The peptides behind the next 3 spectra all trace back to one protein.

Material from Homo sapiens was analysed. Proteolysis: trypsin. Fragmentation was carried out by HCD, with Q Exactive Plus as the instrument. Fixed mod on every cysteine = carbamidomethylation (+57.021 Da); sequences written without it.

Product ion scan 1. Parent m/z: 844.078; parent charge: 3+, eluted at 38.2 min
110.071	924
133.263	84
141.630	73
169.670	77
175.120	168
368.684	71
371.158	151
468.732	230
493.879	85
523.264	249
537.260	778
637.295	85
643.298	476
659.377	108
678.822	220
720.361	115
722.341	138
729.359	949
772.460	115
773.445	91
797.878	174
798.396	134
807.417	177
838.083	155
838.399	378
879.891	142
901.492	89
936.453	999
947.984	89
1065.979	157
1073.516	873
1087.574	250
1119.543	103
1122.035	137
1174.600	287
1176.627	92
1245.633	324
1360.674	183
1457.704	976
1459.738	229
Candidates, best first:
* HRDEVVAEHPDASGEEIEELLR [99%]
Ions assigned: 936.453 -> b8, 1457.704 -> y13, 729.359 -> y13^2+, 110.071 -> immonium H, 1073.516 -> b9, 537.260 -> b9^2+, 643.298 -> b11^2+, 838.399 -> p-NH3^3+, 1245.633 -> y11, 1174.600 -> y10, 1087.574 -> y9, 468.732 -> b8^2+, 678.822 -> b12^2+, 1360.674 -> y12, 807.417 -> b7, 797.878 -> y14^2+, 175.120 -> y1, 838.083 -> p-H2O^3+, 371.158 -> internal-PDAS, 879.891 -> b16^2+, 722.341 -> b13^2+, 1122.035 -> b20^2+, 798.396 -> y21^3+, 720.361 -> y13-H2O^2+, 772.460 -> y6, 659.377 -> y5, 901.492 -> y7, 637.295 -> b5, 368.684 -> b6^2+

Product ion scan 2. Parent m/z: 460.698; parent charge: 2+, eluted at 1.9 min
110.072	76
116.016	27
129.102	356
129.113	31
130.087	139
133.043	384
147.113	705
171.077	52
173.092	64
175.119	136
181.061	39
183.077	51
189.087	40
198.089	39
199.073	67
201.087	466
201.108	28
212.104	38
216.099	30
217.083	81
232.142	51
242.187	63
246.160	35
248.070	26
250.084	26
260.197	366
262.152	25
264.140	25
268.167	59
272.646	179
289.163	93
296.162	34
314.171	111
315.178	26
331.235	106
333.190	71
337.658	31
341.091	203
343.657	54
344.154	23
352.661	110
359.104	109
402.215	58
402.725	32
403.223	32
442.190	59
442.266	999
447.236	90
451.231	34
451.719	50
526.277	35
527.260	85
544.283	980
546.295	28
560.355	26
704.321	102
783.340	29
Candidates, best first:
* ESCPNTGR [99%]
Ions assigned: 544.283 -> y5, 133.043 -> immonium C(cam), 272.646 -> y5^2+, 175.119 -> y1, 352.661 -> y6^2+, 359.104 -> b3-H2O, 704.321 -> y6, 447.236 -> y4, 527.260 -> y5-NH3, 217.083 -> b2, 333.190 -> y3, 199.073 -> b2-H2O, 343.657 -> y6-H2O^2+, 232.142 -> y2, 189.087 -> a2, 526.277 -> y5-H2O, 129.113 -> immonium R, 315.178 -> y3-H2O, 344.154 -> y6-NH3^2+

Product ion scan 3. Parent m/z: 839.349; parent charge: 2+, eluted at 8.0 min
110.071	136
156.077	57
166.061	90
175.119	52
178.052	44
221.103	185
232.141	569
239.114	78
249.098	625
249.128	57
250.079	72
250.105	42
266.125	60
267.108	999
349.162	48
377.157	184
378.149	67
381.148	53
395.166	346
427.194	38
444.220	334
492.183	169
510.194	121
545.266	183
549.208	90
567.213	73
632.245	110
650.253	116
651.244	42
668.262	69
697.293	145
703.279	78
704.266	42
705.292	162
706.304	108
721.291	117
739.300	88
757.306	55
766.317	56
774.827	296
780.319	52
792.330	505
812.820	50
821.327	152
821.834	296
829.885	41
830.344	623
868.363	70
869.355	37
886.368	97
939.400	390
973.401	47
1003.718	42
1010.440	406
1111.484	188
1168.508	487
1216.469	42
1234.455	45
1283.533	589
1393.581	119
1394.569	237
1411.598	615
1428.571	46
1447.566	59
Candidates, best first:
* EHQDGTAFSCTPDGR [99%]
Ions assigned: 267.108 -> b2, 249.098 -> b2-H2O, 830.344 -> p-H2O^2+, 1411.598 -> y13, 1283.533 -> y12, 232.141 -> y2, 792.330 -> y7, 1168.508 -> y11, 1010.440 -> y9, 939.400 -> y8, 395.166 -> b3, 444.220 -> y4, 774.827 -> y14^2+, 1394.569 -> y13-NH3, 1111.484 -> y10, 377.157 -> b3-H2O, 545.266 -> y5, 492.183 -> b4-H2O, 705.292 -> y6, 697.293 -> y13-H2O^2+, 110.071 -> immonium H, 510.194 -> b4, 1393.581 -> y13-H2O, 721.291 -> b7-H2O, 650.253 -> b6-H2O, 706.304 -> y13^2+, 886.368 -> b8, 549.208 -> b5-H2O, 739.300 -> b7, 239.114 -> a2, 567.213 -> b5, 868.363 -> b8-H2O, 668.262 -> b6, 266.125 -> internal-HQ, 766.317 -> y14-NH3^2+, 175.119 -> y1, 973.401 -> b9, 1216.469 -> b11-H2O, 427.194 -> y4-NH3

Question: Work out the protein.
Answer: Histone-lysine N-methyltransferase NSD2 (NSD2, O96028).

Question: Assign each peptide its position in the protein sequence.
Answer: ESCPNTGR (205-212), HRDEVVAEHPDASGEEIEELLR (467-488), EHQDGTAFSCTPDGR (1306-1320).

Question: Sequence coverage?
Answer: Out of 1365 residues, 45; that is 3%.